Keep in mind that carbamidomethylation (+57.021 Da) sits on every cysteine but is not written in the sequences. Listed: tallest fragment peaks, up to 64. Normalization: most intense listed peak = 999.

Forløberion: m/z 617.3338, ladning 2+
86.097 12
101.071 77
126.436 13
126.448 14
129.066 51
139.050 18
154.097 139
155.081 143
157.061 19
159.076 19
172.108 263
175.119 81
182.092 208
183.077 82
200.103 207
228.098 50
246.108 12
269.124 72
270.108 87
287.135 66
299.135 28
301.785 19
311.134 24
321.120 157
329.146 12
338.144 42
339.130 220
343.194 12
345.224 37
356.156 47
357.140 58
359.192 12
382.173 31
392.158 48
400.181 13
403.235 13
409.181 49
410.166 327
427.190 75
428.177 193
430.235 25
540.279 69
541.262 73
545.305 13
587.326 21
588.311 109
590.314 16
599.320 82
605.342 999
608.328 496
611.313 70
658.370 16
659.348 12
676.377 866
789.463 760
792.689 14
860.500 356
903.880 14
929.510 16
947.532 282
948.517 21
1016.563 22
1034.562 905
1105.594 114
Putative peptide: QASSALAPYGIR, probability 99%
PTMs: none
Elemental formula: C54H88N16O17
Calculated mass: 1232.6513 Da
Cleavages seen: 9 of 11
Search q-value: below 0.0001
Protein: Uncharacterized protein (SMACR_09397, A0A8S8ZFY6)
Residues: 220-231
Taxon: Sordaria macrospora
Precursor neutral mass: 1232.653 Da
Order taken from the database: P8-Y9, G10-I11
Annotated peaks: y1 (175.12), y3 (345.22), y5 (605.34), y6 (676.38), y7 (789.46), y8 (860.50), y9 (947.53), y10 (1034.56), y11 (1105.59), b2 (200.10), b3 (287.14), y5-NH3 (588.31), y6-NH3 (659.35), b2-H2O (182.09), b2-NH3 (183.08), b3-H2O (269.12), b3-NH3 (270.11), b4-H2O (356.16), b4-NH3 (357.14), b5-H2O (427.19), b5-NH3 (428.18), b6-H2O (540.28), b6-NH3 (541.26), b7-H2O (611.31), a1 (101.07), a2 (172.11), precursor-H2O^2 (608.33), internal AS (159.08), internal ASS-H2O (228.10), internal ASS (246.11), internal SSAL (359.19), imm. L/I (86.10)

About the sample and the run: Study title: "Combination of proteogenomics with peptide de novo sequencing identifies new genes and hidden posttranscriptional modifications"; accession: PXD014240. Sample source (organism): Sordaria macrospora. Sample conditions: strain: R19027 (wild type); genotype: wild type; genome: PRJNA391581; material: mycelium; time: 7 days; medium: BMM liquid medium; method: trypsin digestion, pH 8. The proteins were cleaved with trypsin.